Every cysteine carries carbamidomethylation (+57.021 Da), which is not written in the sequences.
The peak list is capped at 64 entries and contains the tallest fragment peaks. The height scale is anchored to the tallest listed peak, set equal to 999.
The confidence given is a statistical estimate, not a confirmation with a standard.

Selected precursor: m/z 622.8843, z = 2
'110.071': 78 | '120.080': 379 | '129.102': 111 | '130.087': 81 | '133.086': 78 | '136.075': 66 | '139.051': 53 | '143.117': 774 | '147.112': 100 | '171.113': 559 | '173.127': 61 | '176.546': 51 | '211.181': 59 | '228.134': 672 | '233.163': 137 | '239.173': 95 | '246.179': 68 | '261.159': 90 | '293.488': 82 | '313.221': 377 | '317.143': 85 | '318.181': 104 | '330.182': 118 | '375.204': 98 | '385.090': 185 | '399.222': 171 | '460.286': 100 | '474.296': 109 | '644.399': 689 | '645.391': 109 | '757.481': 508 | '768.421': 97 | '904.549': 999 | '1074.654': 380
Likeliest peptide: GIGLFIGIDLVK (0.99)
Elemental formula: C60H101N13O15; Precursor error: +0.0 ppm; Cleavages seen: 8 of 11; Protein: Ethanolamine-phosphate phospho-lyase (ETNPPL, Q8TBG4); Position in protein: 362-373; Protein's organism: Homo sapiens; Precursor neutral mass: 1243.754 Da
Explained peaks: 120.080: imm(F); 129.102: y1-H2O; 130.087: y1-NH3; 143.117: a2; 147.112: y1; 171.113: b2; 228.134: b3; 233.163: int(LF-CO); 246.179: y2; 261.159: int(LF); 318.181: int(GLF); 399.222: int(IGID); 474.296: y4; 644.399: y6; 757.481: y7; 904.549: y8; 1074.654: y10

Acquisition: Source species: Homo sapiens. Digestion protease: trypsin. Precursors were fragmented using HCD.